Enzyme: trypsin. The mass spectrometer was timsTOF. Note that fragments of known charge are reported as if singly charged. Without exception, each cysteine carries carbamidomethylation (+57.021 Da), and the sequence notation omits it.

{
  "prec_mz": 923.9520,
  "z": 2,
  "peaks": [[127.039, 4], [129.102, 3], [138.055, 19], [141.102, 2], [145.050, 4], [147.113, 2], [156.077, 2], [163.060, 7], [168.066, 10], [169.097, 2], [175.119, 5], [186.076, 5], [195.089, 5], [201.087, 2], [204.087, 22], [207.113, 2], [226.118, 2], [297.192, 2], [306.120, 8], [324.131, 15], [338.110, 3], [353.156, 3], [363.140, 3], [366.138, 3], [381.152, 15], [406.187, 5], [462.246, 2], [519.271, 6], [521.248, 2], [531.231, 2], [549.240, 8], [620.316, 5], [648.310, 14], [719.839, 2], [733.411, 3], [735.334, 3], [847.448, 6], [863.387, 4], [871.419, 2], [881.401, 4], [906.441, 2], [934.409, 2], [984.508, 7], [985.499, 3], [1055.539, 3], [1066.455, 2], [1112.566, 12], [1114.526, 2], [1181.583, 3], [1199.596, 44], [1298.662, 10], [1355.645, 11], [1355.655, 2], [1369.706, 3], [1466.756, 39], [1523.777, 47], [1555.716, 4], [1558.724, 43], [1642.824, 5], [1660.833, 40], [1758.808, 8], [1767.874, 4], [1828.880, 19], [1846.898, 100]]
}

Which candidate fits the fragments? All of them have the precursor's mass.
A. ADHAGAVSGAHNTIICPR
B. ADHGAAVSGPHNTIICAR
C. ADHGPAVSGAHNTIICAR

Option C: ADHGPAVSGAHNTIICAR. The matched b and y ions number 4 for A, 12 for B and 18 for C.

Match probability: 98%
Ion assignments: int PA-CO at 141.102, int PA at 169.097, y1 at 175.119, int HG at 195.089, int GPA at 226.118, b3-H2O at 306.120, b3 at 324.131, a4 at 353.156, b4-H2O at 363.140, b4 at 381.152, y3 at 406.187, y4 at 519.271, a6 at 521.248, b6-H2O at 531.231, b6 at 549.240, a7 at 620.316, b7 at 648.310, b8 at 735.334, y7 at 847.448, y8 at 984.508, y9 at 1055.539, y10 at 1112.566, y11-H2O at 1181.583, y11 at 1199.596, y12 at 1298.662, y13 at 1369.706, y14 at 1466.756, y15 at 1523.777, y16-H2O at 1642.824, y16 at 1660.833, prec at 1846.898